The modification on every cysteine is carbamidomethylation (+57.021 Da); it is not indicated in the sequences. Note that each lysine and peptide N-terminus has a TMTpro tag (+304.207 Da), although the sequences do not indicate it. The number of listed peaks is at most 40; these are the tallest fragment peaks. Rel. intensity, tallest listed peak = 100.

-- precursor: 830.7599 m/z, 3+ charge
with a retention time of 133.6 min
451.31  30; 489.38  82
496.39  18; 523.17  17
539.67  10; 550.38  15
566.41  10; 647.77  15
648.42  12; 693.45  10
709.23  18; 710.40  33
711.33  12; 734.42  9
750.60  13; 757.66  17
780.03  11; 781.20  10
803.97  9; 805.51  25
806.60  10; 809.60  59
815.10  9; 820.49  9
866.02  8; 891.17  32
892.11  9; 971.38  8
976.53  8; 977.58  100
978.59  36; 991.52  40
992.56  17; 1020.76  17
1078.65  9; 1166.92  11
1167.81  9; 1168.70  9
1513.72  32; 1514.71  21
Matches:
1) SSSPAAWSCFQPGLCVK	99%
Formula: C98[13C]14H174N24[15N]4O31S2
Theoretical neutral mass: 2489.2692 Da
Mass error: -4.6 ppm
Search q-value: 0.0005
Source protein: Protocadherin gamma-B5 (PCDHGB5, Q9Y5G0)
Location: 714-730
Neutral mass: 2489.258 Da
Order not fixed by the main ion series: S1-S3, P4-A5, A6-W7, C9-F10, P12-L14
Labelled peaks: [(451.31, "y1"), (489.38, "y6²⁺"), (496.39, "b7²⁺"), (539.67, "b8²⁺"), (550.38, "y2"), (566.41, "b3"), (693.45, "b10²⁺"), (710.40, "y3"), (711.33, "y3 isotope"), (734.42, "b5"), (750.60, "y10²⁺"), (757.66, "b11²⁺"), (805.51, "b6 or y4-H2O"), (891.17, "b14²⁺"), (971.38, "b15²⁺"), (977.58, "y6"), (978.59, "y6 isotope"), (991.52, "b7"), (992.56, "b7 isotope"), (1020.76, "b16²⁺"), (1078.65, "b8"), (1513.72, "b11"), (1514.71, "b11 isotope")]

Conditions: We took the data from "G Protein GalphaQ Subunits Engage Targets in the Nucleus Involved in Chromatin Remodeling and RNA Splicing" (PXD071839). Taxonomy: Homo sapiens. Conditions of this sample: strain: HEK293A; material: cells; extract: streptavidin pulldown of biotinylated proteins; multiplexed conditions: Galphaq(Q209L)-TurboID, Galphaq(wild type)-TurboID, TurboID-CaaX control. The peptides come from proteins digested with trypsin. The fragmentation method was CID, and the measurements were made on Orbitrap Fusion. The fragment scans are low resolution (about ±0.5 m/z).